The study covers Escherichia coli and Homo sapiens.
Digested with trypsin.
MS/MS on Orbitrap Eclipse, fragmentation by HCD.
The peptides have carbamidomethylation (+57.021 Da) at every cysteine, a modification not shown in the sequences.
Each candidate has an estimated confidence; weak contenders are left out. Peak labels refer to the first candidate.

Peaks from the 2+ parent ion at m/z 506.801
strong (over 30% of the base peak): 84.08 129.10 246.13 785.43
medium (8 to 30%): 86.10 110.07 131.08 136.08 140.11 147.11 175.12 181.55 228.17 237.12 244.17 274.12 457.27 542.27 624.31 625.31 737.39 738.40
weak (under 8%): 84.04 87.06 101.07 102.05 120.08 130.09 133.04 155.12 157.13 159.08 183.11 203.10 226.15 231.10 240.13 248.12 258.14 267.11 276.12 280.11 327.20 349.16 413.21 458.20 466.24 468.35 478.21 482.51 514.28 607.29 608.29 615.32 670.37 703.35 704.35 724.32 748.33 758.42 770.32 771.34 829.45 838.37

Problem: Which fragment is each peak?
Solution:
imm(K-NH3) 84.08
imm(L/I) 86.10
imm(H) 110.07
imm(F) 120.08
y1-H2O 129.10
y1-NH3 130.09
y1 147.11
y2-H2O 226.15
b2 228.17
int(GLS-H2O) 240.13
y2 244.17
int(GLS) 258.14
y8^2 457.27
y5 615.32
y7 785.43

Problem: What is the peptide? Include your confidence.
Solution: VKGLSFHPK
Confidence: 99%